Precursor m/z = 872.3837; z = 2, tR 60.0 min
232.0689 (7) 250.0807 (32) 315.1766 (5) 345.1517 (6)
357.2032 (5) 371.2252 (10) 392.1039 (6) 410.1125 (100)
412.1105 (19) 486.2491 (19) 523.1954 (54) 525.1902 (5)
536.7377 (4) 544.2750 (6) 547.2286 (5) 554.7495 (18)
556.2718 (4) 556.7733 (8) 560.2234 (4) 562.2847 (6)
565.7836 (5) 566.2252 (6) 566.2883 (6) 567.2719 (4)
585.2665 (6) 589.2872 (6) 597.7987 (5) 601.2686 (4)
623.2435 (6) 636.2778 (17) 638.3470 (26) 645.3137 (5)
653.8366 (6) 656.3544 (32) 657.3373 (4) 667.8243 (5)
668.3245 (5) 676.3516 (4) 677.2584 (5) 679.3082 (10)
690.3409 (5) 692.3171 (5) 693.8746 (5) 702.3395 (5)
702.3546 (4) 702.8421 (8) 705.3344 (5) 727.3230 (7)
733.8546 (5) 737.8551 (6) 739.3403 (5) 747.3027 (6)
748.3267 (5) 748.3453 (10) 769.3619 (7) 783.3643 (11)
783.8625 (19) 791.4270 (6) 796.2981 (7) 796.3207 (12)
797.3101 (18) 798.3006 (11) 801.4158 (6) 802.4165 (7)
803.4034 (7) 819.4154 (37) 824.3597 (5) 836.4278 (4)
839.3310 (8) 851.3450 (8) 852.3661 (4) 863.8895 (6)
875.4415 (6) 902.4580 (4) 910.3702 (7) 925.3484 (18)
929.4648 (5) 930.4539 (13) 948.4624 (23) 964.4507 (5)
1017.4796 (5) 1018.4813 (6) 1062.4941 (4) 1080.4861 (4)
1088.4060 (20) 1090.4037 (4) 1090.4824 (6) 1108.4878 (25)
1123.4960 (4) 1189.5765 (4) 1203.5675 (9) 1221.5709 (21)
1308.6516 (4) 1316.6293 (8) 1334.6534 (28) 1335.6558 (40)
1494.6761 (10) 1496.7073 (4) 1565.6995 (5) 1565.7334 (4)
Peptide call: EKLDGLYEC[+57.0215]ILC[+57.0215]AC[+57.0215]
Assignment confidence: 0.99
Also possible: none
Formula: C73H118N18O25S3
Calculated mass: 1742.7678 Da
Bond coverage: 10 of 13
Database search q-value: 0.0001
Measured neutral mass: 1742.753 Da
Termini: one end was not made by the enzyme
Residues whose order the peaks leave open: E1-L3, G5-L6
Matched peaks:
y3+	410.11
y4+	523.20
b11+ 13C	1335.66
b7+	819.42
y2+	250.08
b6+	656.35
b11+	1334.65
b6-H2O+	638.35
b9+	1108.49
b8+	948.46
b10+	1221.57
y8+	1088.41
b13++ 13C	783.86
b4+	486.25
b9++	554.75
y7+	925.35
y5+	636.28
b8-H2O+	930.45
b13++	783.36
b12+	1494.68
b3+	371.23
b10-H2O+	1203.57
b11-H2O+	1316.63
y6+	796.30
b9-H2O+	1090.48
b7-H2O+	801.42
y3-H2O+	392.10
int. LYEC[+57.0215]	566.23
a7+	791.43
b11++ 13C	668.32
b11++	667.82
b12-NH3++	739.34
int. C[+57.0215]ILC[+57.0215]	547.23
a9+	1080.49
b13+	1565.73

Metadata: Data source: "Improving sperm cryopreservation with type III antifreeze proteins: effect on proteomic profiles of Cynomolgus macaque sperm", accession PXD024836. Experimental condition: organism: Macaca fascicularis; material: sperm. Protease for the digest: trypsin. The instrument in this experiment was timsTOF Pro.